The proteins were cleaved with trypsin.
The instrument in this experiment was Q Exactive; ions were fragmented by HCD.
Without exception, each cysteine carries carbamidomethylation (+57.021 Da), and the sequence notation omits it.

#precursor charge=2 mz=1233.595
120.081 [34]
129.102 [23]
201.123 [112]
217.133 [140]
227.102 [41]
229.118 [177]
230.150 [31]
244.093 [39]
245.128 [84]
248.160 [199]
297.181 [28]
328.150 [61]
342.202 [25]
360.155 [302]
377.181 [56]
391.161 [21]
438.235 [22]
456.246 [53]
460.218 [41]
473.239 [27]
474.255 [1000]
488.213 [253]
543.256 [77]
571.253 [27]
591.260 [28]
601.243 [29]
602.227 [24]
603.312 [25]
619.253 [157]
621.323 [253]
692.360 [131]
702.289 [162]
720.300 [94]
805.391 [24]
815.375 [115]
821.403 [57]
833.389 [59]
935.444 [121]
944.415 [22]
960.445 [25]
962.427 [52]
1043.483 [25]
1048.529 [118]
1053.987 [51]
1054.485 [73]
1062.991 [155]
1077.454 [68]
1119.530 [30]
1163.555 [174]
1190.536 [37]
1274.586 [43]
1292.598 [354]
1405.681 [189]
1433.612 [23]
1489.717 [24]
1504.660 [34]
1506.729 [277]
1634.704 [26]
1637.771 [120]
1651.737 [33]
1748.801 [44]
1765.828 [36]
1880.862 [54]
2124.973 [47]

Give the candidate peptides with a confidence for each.
1. N(+0.98)LIPFDQMTIEDLNEAFPETK (confident, 98%)

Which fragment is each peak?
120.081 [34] Imm-F
129.102 [23] y1-H2O
201.123 [112] a2
217.133 [140] int(PF-CO)
227.102 [41] int(PE)
229.118 [177] b2
230.150 [31] y2-H2O
244.093 [39] int(DQ)
245.128 [84] int(PF)
248.160 [199] y2
297.181 [28] unassigned
328.150 [61] int(PET)
342.202 [25] b3
360.155 [302] int(PFD)
377.181 [56] unassigned
391.161 [21] int(FDQ)
438.235 [22] unassigned
456.246 [53] y4-H2O
460.218 [41] unassigned
473.239 [27] int(IPFD)
474.255 [1000] y4
488.213 [253] int(PFDQ)
543.256 [77] unassigned
571.253 [27] unassigned
591.260 [28] unassigned
601.243 [29] unassigned
602.227 [24] unassigned
603.312 [25] y5-H2O
619.253 [157] int(PFDQM)
621.323 [253] y5
692.360 [131] y6
702.289 [162] unassigned
720.300 [94] int(PFDQMT)
805.391 [24] unassigned
815.375 [115] unassigned
821.403 [57] y7
833.389 [59] unassigned
935.444 [121] y8
944.415 [22] unassigned
960.445 [25] b8
962.427 [52] unassigned
1043.483 [25] b9-H2O
1048.529 [118] y9
1053.987 [51] y18-H2O 2+
1054.485 [73] y18-NH3 2+
1062.991 [155] y18 2+
1077.454 [68] unassigned
1119.530 [30] y19 2+
1163.555 [174] y10
1190.536 [37] unassigned
1274.586 [43] y11-H2O
1292.598 [354] y11
1405.681 [189] y12
1433.612 [23] unassigned
1489.717 [24] unassigned
1504.660 [34] unassigned
1506.729 [277] y13
1634.704 [26] unassigned
1637.771 [120] y14
1651.737 [33] unassigned
1748.801 [44] y15-NH3
1765.828 [36] y15
1880.862 [54] y16
2124.973 [47] y18

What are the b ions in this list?
b2, b3 and b8.

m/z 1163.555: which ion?
The peak at m/z 1163.555 is assigned to y10, which represents the last 10 residues (DLNEAFPETK), charge 1+.

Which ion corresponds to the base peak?
m/z 474.255 = y4; the last 4 residues (PETK), charge 1+.

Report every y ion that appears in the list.
y2, y4, y5, y6, y7, y8, y9, y10, y11, y12, y13, y14, y15, y16, y18 and y19.